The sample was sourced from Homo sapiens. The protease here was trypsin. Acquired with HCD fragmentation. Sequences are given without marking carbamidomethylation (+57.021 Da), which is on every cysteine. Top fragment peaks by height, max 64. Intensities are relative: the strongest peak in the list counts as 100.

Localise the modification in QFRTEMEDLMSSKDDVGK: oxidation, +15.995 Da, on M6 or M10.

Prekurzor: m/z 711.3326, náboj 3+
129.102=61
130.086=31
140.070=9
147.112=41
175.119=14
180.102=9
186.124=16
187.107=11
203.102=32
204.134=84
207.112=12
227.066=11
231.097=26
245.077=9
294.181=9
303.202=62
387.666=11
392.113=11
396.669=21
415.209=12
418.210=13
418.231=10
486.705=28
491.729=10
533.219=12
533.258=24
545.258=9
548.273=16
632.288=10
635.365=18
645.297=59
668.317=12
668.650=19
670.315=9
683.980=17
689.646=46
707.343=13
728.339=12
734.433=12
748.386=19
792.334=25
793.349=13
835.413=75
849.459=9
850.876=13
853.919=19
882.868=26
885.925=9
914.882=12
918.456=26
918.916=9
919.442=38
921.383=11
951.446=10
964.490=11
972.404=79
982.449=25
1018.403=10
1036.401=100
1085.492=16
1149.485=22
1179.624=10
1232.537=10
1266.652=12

It sits on M10: QFRTEMEDLM[Oxidation]SSKDDVGK. The evidence from y_9^2+ at 491.729, y_10^2+ at 548.273 and y_9 at 982.449 fits M10 and not M6.

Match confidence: 85%
Runners-up: QFRTEM[Oxidation]EDLMSSKDDVGK, probability 15%
Annotated peaks (best match): {"204.13": "y_2", "835.41": "y_8", "303.20": "y_3", "129.10": "y_1-H2O", "645.30": "b_5-NH3", "147.11": "y_1", "130.09": "y_1-NH3", "918.46": "y_9-CH4SO", "982.45": "y_9", "533.26": "y_5", "748.39": "y_7", "186.12": "y_2-H2O", "548.27": "y_10^2+", "850.88": "y_15^2+", "418.21": "y_8^2+", "415.21": "b_3-NH3", "187.11": "y_2-NH3", "418.23": "y_4", "491.73": "y_9^2+", "670.32": "y_12^2+"}